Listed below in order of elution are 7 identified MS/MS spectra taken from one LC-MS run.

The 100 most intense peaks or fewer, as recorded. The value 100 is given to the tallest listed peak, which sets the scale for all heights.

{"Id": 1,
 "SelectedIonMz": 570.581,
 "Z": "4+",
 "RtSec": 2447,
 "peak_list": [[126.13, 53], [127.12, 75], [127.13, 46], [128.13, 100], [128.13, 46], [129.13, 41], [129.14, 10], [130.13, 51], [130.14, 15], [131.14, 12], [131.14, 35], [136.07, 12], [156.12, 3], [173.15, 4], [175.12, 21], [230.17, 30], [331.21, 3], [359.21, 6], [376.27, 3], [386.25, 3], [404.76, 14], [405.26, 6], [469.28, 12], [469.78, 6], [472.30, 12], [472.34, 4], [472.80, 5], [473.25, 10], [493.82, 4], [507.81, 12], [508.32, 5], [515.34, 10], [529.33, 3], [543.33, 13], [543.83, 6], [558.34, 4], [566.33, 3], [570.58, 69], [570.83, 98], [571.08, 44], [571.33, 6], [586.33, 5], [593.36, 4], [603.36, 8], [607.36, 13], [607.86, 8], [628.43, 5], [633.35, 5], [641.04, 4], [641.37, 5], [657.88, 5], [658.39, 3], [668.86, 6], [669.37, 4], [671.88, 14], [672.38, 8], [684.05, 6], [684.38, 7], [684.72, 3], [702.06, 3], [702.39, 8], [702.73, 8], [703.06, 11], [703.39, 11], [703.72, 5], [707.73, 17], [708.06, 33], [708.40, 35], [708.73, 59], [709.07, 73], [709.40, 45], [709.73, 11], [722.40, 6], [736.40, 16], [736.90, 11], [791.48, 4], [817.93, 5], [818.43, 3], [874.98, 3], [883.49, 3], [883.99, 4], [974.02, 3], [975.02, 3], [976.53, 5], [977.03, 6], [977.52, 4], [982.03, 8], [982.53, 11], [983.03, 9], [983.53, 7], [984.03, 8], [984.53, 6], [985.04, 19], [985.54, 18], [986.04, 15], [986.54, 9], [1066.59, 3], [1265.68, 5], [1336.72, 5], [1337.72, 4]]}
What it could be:
1. [TMT6plex]-ENLK[TMT6plex]AAQEEYIK[TMT6plex]R, probability 0.99
Calculated mass: 2278.3254 Da; Stretches of unproven order: I11-K12
Annotation:
126.13,reporter ion
127.12,reporter ion
127.13,reporter ion
128.13,reporter ion
128.13,reporter ion
129.13,reporter ion
129.14,reporter ion
130.13,reporter ion
130.14,reporter ion
131.14,reporter ion
131.14,reporter ion
136.07,Y immonium
175.12,y1
230.17,intact tag
331.21,a1
359.21,b1
404.76,y4²⁺
405.26,y4²⁺ iso1
469.28,y5²⁺
469.78,y5²⁺ iso1
472.30,b4²⁺
472.80,b4²⁺ iso1
473.25,b2
507.81,b5²⁺
508.32,b5²⁺ iso1
515.34,y2-NH3
543.33,b6²⁺
543.83,b6²⁺ iso1
558.34,a3
566.33,parent-NH3⁴⁺
570.58,parent⁴⁺
570.83,parent⁴⁺ iso1
571.08,parent⁴⁺ iso2
571.33,parent⁴⁺ iso3
586.33,b3
607.36,b7²⁺
607.86,b7²⁺ iso1
628.43,y3-NH3
633.35,y8²⁺
641.04,y12³⁺
641.37,y12³⁺ iso1
668.86,y9²⁺
669.37,y9²⁺ iso1
671.88,b8²⁺
672.38,b8²⁺ iso1
736.40,b9²⁺
736.90,b9²⁺ iso1
791.48,y4-NH3
817.93,b10²⁺
818.43,b10²⁺ iso1
1066.59,y6
1265.68,y8
1336.72,y9
1337.72,y9 iso1

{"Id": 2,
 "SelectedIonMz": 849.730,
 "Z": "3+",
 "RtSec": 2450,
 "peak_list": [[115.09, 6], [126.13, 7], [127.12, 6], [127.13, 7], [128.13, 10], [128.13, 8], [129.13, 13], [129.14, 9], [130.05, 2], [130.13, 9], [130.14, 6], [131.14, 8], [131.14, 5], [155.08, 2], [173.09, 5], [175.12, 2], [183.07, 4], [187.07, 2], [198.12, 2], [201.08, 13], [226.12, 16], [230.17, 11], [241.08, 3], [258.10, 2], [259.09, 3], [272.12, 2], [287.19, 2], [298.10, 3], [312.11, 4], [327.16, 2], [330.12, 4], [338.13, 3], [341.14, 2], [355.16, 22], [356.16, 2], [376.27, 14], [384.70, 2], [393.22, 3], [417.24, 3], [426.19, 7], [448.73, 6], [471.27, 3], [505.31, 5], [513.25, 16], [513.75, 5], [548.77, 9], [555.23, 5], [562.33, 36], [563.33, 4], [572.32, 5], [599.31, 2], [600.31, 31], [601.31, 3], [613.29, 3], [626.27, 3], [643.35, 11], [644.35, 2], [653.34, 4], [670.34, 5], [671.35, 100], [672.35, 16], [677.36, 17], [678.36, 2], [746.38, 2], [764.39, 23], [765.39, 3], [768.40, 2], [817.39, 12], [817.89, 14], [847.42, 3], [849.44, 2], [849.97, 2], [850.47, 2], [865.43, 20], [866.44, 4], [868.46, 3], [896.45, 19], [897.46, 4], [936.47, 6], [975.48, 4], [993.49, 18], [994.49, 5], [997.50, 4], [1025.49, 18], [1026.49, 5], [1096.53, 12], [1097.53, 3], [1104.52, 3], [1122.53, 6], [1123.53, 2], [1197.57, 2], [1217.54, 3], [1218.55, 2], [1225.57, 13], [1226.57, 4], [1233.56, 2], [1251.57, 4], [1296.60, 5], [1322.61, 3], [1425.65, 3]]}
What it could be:
1. [TMT6plex]-GPSEAPQEAEAEEGATSDGEK[TMT6plex], probability 0.99
Calculated mass: 2546.2026 Da; Taxon: Mus musculus; Stretches of unproven order: P2-S3
Annotation:
126.13,reporter ion
127.12,reporter ion
127.13,reporter ion
128.13,reporter ion
128.13,reporter ion
129.13,reporter ion
129.14,reporter ion
130.13,reporter ion
130.14,reporter ion
131.14,reporter ion
131.14,reporter ion
155.08,internal AT-H2O
173.09,internal AT
183.07,internal EA-H2O
187.07,internal EG
198.12,internal PQ-CO
201.08,internal EA
226.12,internal PQ
230.17,intact tag
241.08,internal EE-H2O
258.10,internal QE
259.09,internal EE
272.12,internal AEA
287.19,b1
312.11,internal EAE-H2O
330.12,internal EAE
355.16,internal PQE
356.16,internal PQE iso1
376.27,y1
426.19,internal EAPQ
471.27,b3
505.31,y2
555.23,internal PQEAE
562.33,y3
563.33,y3 iso1
572.32,a4
600.31,b4
601.31,b4 iso1
626.27,internal PQEAEA
643.35,a5
644.35,a5 iso1
653.34,b5-H2O
671.35,b5
672.35,b5 iso1
677.36,y4
678.36,y4 iso1
746.38,y5-H2O
764.39,y5
765.39,y5 iso1
768.40,b6
847.42,y6-H2O
865.43,y6
866.44,y6 iso1
868.46,a7
896.45,b7
897.46,b7 iso1
936.47,y7
975.48,y8-H2O
993.49,y8
994.49,y8 iso1
997.50,a8
1025.49,b8
1026.49,b8 iso1
1096.53,b9
1097.53,b9 iso1
1104.52,y9-H2O
1122.53,y9
1123.53,y9 iso1
1197.57,a10
1225.57,b10
1226.57,b10 iso1
1233.56,y10-H2O
1251.57,y10
1296.60,b11
1322.61,y11
1425.65,b12

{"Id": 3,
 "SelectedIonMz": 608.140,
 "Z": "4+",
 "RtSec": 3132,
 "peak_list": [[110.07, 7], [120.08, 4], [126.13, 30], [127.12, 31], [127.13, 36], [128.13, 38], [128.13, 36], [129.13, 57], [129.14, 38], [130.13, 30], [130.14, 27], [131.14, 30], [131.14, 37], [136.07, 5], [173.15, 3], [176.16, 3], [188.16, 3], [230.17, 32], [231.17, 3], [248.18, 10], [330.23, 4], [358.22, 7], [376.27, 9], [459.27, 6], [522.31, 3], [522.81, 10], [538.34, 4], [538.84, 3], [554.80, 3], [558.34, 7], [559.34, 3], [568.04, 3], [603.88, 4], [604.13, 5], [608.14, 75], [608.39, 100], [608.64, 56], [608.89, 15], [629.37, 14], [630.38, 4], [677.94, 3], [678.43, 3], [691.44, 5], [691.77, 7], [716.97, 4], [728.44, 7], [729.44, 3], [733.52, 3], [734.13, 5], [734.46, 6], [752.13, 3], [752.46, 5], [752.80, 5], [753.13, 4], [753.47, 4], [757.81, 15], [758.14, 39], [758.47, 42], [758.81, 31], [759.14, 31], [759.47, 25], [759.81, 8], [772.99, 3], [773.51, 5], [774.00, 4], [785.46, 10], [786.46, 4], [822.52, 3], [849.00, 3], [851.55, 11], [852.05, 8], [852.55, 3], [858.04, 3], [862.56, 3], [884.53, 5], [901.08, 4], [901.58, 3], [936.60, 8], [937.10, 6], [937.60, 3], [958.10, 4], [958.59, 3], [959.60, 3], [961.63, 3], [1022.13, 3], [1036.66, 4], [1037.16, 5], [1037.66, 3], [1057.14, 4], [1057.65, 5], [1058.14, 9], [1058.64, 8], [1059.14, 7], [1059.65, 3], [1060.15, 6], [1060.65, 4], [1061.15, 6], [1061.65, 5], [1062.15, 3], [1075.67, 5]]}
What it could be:
1. [TMT6plex]-QTVAVGVIK[TMT6plex]NVEK[TMT6plex]K[TMT6plex], probability 0.99
Calculated mass: 2428.5553 Da; Taxon: Mus musculus; Stretches of unproven order: none
Annotation:
126.13,reporter ion
127.12,reporter ion
127.13,reporter ion
128.13,reporter ion
128.13,reporter ion
129.13,reporter ion
129.14,reporter ion
130.13,reporter ion
130.14,reporter ion
131.14,reporter ion
131.14,reporter ion
230.17,intact tag
231.17,intact tag iso1
330.23,a1
358.22,b1
376.27,y1
459.27,b2
538.34,y5²⁺
538.84,y5²⁺ iso1
558.34,b3
559.34,b3 iso1
568.04,y9³⁺
603.88,parent-NH3⁴⁺
604.13,parent-NH3⁴⁺ iso1
608.14,parent⁴⁺
608.39,parent⁴⁺ iso1
608.64,parent⁴⁺ iso2
608.89,parent⁴⁺ iso3
629.37,b4
630.38,b4 iso1
677.94,b9²⁺
678.43,b9²⁺ iso1
691.44,y13³⁺
691.77,y13³⁺ iso1
716.97,y6²⁺
728.44,b5
729.44,b5 iso1
733.52,y2
773.51,y7²⁺
774.00,y7²⁺ iso1
785.46,b6
786.46,b6 iso1
849.00,b12²⁺
851.55,y9²⁺
852.05,y9²⁺ iso1
852.55,y9²⁺ iso2
862.56,y3
884.53,b7
901.08,y10²⁺
901.58,y10²⁺ iso1
936.60,y11²⁺
937.10,y11²⁺ iso1
937.60,y11²⁺ iso2
961.63,y4
1036.66,y13²⁺
1037.16,y13²⁺ iso1
1037.66,y13²⁺ iso2
1075.67,y5

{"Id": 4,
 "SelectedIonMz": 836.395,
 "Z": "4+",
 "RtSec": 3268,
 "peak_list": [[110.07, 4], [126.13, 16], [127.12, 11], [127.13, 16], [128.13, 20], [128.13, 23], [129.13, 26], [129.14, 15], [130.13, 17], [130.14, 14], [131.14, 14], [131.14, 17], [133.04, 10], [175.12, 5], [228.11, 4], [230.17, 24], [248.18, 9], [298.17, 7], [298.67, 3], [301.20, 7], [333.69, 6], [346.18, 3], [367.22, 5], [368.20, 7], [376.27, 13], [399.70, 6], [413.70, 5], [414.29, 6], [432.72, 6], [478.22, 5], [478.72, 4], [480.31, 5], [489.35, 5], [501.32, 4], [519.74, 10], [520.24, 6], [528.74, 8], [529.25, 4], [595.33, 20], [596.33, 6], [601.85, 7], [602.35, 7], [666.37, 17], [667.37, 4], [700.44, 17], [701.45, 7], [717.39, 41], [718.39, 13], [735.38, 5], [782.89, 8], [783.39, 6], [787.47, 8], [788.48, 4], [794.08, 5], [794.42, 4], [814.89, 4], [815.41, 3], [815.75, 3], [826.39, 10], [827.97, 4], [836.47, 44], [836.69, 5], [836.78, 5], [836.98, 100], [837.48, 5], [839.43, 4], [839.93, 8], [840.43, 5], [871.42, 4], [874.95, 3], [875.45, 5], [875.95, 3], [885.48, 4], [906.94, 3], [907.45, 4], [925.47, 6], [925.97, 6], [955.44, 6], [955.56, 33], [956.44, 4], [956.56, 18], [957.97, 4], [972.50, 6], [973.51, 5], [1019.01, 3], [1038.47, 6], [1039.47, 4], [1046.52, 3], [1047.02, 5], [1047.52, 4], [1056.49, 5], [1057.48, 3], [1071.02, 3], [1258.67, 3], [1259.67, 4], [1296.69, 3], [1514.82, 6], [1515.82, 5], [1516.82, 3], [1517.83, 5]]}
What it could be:
1. [TMT6plex]-HLDAC[Carbamidomethyl]ETMGNATAIC[Carbamidomethyl]SDK[TMT6plex]TGTLTM[Oxidation]NR, probability 0.90
Calculated mass: 3341.5878 Da; Stretches of unproven order: M8-T12, C15-N25
Annotation:
110.07,H immonium
126.13,reporter ion
127.12,reporter ion
127.13,reporter ion
128.13,reporter ion
128.13,reporter ion
129.13,reporter ion
129.14,reporter ion
130.13,reporter ion
130.14,reporter ion
131.14,reporter ion
131.14,reporter ion
133.04,C(cam) immonium
175.12,y1
230.17,intact tag
298.17,b3²⁺
298.67,b3²⁺ iso1
333.69,b4²⁺
367.22,b1
413.70,b5²⁺
478.22,b6²⁺
478.72,b6²⁺ iso1
480.31,b2
519.74,b7-H2O²⁺
520.24,b7-H2O²⁺ iso1
528.74,b7²⁺
529.25,b7²⁺ iso1
595.33,b3
596.33,b3 iso1
666.37,b4
667.37,b4 iso1
782.89,y12-CH4SO²⁺
783.39,y12-CH4SO²⁺ iso1
814.89,y12²⁺
826.39,b5
839.43,y13-CH4SO²⁺
839.93,y13-CH4SO²⁺ iso1
840.43,y13-CH4SO²⁺ iso2
871.42,y13²⁺
874.95,y14-CH4SO²⁺
875.45,y14-CH4SO²⁺ iso1
875.95,y14-CH4SO²⁺ iso2
906.94,y14²⁺
907.45,y14²⁺ iso1
955.44,b6
956.44,b6 iso1
1038.47,b7-H2O
1039.47,b7-H2O iso1
1056.49,b7
1057.48,b7 iso1

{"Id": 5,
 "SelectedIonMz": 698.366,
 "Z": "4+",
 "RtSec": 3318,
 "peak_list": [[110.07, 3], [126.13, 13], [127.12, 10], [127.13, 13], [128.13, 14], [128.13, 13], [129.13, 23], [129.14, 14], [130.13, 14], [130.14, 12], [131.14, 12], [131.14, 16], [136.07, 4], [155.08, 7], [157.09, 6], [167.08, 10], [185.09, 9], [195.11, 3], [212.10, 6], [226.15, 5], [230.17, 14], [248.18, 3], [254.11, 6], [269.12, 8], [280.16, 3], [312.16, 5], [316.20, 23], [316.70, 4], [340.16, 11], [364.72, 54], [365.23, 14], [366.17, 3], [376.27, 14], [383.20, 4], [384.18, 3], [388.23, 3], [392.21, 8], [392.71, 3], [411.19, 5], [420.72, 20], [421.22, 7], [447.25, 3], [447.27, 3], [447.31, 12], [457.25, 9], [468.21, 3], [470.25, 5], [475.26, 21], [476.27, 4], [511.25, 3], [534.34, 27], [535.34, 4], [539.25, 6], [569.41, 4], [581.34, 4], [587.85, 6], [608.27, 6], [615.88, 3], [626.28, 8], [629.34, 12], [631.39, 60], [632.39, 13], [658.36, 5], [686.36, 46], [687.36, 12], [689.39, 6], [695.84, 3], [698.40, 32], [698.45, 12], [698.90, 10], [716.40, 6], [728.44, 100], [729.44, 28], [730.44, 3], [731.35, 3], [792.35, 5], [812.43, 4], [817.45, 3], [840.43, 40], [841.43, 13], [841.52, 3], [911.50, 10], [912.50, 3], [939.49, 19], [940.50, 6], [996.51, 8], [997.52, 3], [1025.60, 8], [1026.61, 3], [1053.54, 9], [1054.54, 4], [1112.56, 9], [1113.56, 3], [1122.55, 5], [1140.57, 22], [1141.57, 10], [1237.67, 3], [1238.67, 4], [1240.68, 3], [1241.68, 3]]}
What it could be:
1. [TMT6plex]-TGSPGGPGVGGSPGGGAAGASPSLPPSAK[TMT6plex], probability 0.99
Calculated mass: 2789.4714 Da; Taxon: Mus musculus; Stretches of unproven order: T1-G2, P4-G5, P7-G8, P13-A18, G19-S21, P22-S23
Annotation:
126.13,reporter ion
127.12,reporter ion
127.13,reporter ion
128.13,reporter ion
128.13,reporter ion
129.13,reporter ion
129.14,reporter ion
130.13,reporter ion
130.14,reporter ion
131.14,reporter ion
131.14,reporter ion
155.08,internal PG
157.09,internal GV
167.08,internal SP-H2O
185.09,internal SP
195.11,internal PP
212.10,internal PGG
230.17,intact tag
269.12,internal GGPG
316.20,y4²⁺
316.70,y4²⁺ iso1
340.16,internal PGGGA
364.72,y5²⁺
365.23,y5²⁺ iso1
366.17,internal PGGPG
376.27,y1
388.23,b2
411.19,internal PGGGAA
447.27,a3
447.31,y2
457.25,b3-H2O
475.26,b3
476.27,b3 iso1
534.34,y3
535.34,y3 iso1
629.34,b5
631.39,y4
632.39,y4 iso1
658.36,a6
686.36,b6
687.36,b6 iso1
728.44,y5
729.44,y5 iso1
730.44,y5 iso2
812.43,a8
840.43,b8
841.43,b8 iso1
841.52,y6
911.50,a9
912.50,a9 iso1
939.49,b9
940.50,b9 iso1
996.51,b10
997.52,b10 iso1
1025.60,y8
1026.61,y8 iso1
1053.54,b11
1054.54,b11 iso1
1122.55,b12-H2O
1140.57,b12
1141.57,b12 iso1
1240.68,y11
1241.68,y11 iso1

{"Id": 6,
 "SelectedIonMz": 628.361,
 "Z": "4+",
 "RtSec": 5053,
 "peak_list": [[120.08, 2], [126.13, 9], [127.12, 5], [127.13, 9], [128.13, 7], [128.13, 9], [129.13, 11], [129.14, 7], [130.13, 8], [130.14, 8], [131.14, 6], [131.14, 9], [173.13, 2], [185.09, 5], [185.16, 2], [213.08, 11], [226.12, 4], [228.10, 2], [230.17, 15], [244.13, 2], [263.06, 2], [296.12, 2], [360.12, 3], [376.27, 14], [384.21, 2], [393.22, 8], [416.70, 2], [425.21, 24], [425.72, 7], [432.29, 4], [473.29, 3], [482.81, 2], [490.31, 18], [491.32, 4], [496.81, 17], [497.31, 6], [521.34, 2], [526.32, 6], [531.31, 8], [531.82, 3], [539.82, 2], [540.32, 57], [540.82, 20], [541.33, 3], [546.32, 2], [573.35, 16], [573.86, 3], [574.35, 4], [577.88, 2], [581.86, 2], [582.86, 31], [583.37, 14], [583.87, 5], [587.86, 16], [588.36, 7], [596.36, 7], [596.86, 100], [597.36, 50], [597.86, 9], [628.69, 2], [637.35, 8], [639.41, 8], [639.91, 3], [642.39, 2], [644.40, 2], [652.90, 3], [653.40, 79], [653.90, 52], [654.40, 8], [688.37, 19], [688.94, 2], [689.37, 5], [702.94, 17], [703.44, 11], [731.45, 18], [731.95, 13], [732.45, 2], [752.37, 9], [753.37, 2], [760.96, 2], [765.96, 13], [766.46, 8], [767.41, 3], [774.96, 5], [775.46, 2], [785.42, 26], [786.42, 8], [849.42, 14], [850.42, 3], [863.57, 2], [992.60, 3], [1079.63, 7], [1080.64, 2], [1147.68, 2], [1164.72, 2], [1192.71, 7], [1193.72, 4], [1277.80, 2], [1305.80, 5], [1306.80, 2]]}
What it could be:
1. [TMT6plex]-K[TMT6plex]LYESLLVGSLPDM[Oxidation]NK[TMT6plex], probability 0.99
Calculated mass: 2509.4434 Da; Taxon: Mus musculus; Stretches of unproven order: K1-Y3
Annotation:
126.13,reporter ion
127.12,reporter ion
127.13,reporter ion
128.13,reporter ion
128.13,reporter ion
129.13,reporter ion
129.14,reporter ion
130.13,reporter ion
130.14,reporter ion
131.14,reporter ion
131.14,reporter ion
185.09,internal PD-CO
213.08,internal PD
226.12,internal VGS-H2O
230.17,intact tag
244.13,internal VGS
263.06,internal DM[Oxidation]
360.12,internal PDM[Oxidation]
376.27,y1
393.22,y5-CH4SO²⁺
416.70,y5-NH3²⁺
425.21,y5²⁺
425.72,y5²⁺ iso1
432.29,b3²⁺
473.29,y2-NH3
490.31,y2
491.32,y2 iso1
496.81,b4²⁺
497.31,b4²⁺ iso1
531.31,b5-H2O²⁺
531.82,b5-H2O²⁺ iso1
540.32,b5²⁺
540.82,b5²⁺ iso1
541.33,b5²⁺ iso2
573.35,y3-CH4SO
574.35,y3-CH4SO iso1
587.86,b6-H2O²⁺
588.36,b6-H2O²⁺ iso1
596.86,b6²⁺
597.36,b6²⁺ iso1
597.86,b6²⁺ iso2
637.35,y3
644.40,b7-H2O²⁺
653.40,b7²⁺
653.90,b7²⁺ iso1
654.40,b7²⁺ iso2
688.37,y4-CH4SO
689.37,y4-CH4SO iso1
702.94,b8²⁺
703.44,b8²⁺ iso1
731.45,b9²⁺
731.95,b9²⁺ iso1
732.45,b9²⁺ iso2
752.37,y4
753.37,y4 iso1
765.96,b10-H2O²⁺
766.46,b10-H2O²⁺ iso1
774.96,b10²⁺
775.46,b10²⁺ iso1
785.42,y5-CH4SO
786.42,y5-CH4SO iso1
849.42,y5
850.42,y5 iso1
863.57,b3
992.60,b4
1079.63,b5
1164.72,a6
1192.71,b6
1193.72,b6 iso1
1277.80,a7
1305.80,b7
1306.80,b7 iso1

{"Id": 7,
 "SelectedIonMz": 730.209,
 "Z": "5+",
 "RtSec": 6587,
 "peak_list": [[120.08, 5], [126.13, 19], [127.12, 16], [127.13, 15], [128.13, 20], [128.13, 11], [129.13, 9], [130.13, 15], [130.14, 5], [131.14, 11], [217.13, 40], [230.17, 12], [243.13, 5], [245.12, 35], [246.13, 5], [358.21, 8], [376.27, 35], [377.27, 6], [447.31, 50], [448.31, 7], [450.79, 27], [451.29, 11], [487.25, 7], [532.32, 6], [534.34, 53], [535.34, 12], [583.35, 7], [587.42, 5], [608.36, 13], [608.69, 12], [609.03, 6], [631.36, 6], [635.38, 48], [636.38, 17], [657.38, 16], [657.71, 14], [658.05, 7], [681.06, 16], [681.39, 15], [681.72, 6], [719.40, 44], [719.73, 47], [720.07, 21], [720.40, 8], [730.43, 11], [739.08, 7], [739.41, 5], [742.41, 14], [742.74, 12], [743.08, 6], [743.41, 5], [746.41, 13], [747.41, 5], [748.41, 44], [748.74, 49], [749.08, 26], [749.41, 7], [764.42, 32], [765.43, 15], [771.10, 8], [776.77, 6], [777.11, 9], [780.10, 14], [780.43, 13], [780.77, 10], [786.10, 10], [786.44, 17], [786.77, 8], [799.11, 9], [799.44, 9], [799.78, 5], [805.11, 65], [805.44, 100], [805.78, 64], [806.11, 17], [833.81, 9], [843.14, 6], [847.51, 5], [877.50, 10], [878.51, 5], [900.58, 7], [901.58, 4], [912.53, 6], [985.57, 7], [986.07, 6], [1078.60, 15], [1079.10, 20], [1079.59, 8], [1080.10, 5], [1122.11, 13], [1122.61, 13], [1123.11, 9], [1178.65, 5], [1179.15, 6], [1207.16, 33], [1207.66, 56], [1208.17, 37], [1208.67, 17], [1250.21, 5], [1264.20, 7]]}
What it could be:
1. [TMT6plex]-K[TMT6plex]VVDYTTAK[TMT6plex]EFADSLGIPFLETSAK[TMT6plex], probability 0.99
Calculated mass: 3646.0681 Da; Taxon: Mus musculus; Stretches of unproven order: V2-D4, T6-K9, I17-F19
Annotation:
120.08,F immonium
126.13,reporter ion
127.12,reporter ion
127.13,reporter ion
128.13,reporter ion
128.13,reporter ion
129.13,reporter ion
130.13,reporter ion
130.14,reporter ion
131.14,reporter ion
217.13,internal PF-CO
230.17,intact tag
243.13,internal LE
245.12,internal PF
246.13,internal PF iso1
358.21,internal IPF
376.27,y1
377.27,y1 iso1
447.31,y2
448.31,y2 iso1
450.79,b4²⁺
451.29,b4²⁺ iso1
487.25,internal PFLE
532.32,b5²⁺
534.34,y3
535.34,y3 iso1
587.42,b1
608.36,b10³⁺
608.69,b10³⁺ iso1
609.03,b10³⁺ iso2
635.38,y4
636.38,y4 iso1
657.38,b11³⁺
657.71,b11³⁺ iso1
658.05,b11³⁺ iso2
681.06,b12³⁺
681.39,b12³⁺ iso1
681.72,b12³⁺ iso2
719.40,b13³⁺
719.73,b13³⁺ iso1
720.07,b13³⁺ iso2
720.40,b13³⁺ iso3
746.41,y5-H2O
747.41,y5-H2O iso1
748.41,b14³⁺
748.74,b14³⁺ iso1
749.08,b14³⁺ iso2
749.41,b14³⁺ iso3
764.42,y5
765.43,y5 iso1
786.10,b15³⁺
786.44,b15³⁺ iso1
786.77,b15³⁺ iso2
805.11,b16³⁺
805.44,b16³⁺ iso1
805.78,b16³⁺ iso2
806.11,b16³⁺ iso3
847.51,b9²⁺
877.50,y6
878.51,y6 iso1
900.58,b4
901.58,b4 iso1
985.57,b11²⁺
986.07,b11²⁺ iso1
1078.60,b13²⁺
1079.10,b13²⁺ iso1
1079.59,b13²⁺ iso2
1080.10,b13²⁺ iso3
1122.11,b14²⁺
1122.61,b14²⁺ iso1
1123.11,b14²⁺ iso2
1178.65,b15²⁺
1179.15,b15²⁺ iso1
1207.16,b16²⁺
1207.66,b16²⁺ iso1
1208.17,b16²⁺ iso2
1208.67,b16²⁺ iso3

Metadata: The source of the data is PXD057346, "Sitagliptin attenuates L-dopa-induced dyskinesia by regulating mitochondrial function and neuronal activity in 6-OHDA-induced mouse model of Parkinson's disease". The sample was obtained from Mus musculus. Experimental condition: run type: fraction series; material: striatum; mixed conditions: vehicle + L-dopa and sitagliptin + L-dopa; fraction: fraction 01. Enzyme used for proteolysis: trypsin. The mass spectrometer used was Orbitrap Exploris 240, with HCD as the fragmentation method.